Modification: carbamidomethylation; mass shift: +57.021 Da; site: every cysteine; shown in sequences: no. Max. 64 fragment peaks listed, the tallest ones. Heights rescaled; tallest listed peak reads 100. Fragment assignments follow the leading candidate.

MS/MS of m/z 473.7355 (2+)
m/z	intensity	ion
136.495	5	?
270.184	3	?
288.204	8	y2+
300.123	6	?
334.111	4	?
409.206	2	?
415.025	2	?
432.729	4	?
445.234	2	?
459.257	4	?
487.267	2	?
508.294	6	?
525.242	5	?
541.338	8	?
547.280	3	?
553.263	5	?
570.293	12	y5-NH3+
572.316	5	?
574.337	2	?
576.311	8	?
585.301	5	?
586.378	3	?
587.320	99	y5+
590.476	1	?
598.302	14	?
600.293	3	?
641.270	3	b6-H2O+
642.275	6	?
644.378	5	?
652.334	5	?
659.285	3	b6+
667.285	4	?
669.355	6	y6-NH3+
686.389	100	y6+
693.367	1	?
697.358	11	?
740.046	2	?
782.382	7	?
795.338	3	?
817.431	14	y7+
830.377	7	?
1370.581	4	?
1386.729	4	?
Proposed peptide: EMVNNALR
P(correct): 98%
Other candidates: none in contention
Modifications: none
Molecular formula: C38H67N13O13S
Monoisotopic mass: 945.4702 Da
Error: -14.5 ppm
Matched intensity: 60%
Species: Periconia digitata
Measured neutral mass: 945.456 Da
Order taken from the database: N4-A6, L7-R8

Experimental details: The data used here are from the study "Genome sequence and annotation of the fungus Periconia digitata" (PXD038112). Species sampled: Periconia digitata. Recorded for this sample: strain: Y3 (CNCM I-4278); material: mycelium. For digestion, trypsin was used. These spectra were measured on timsTOF Pro.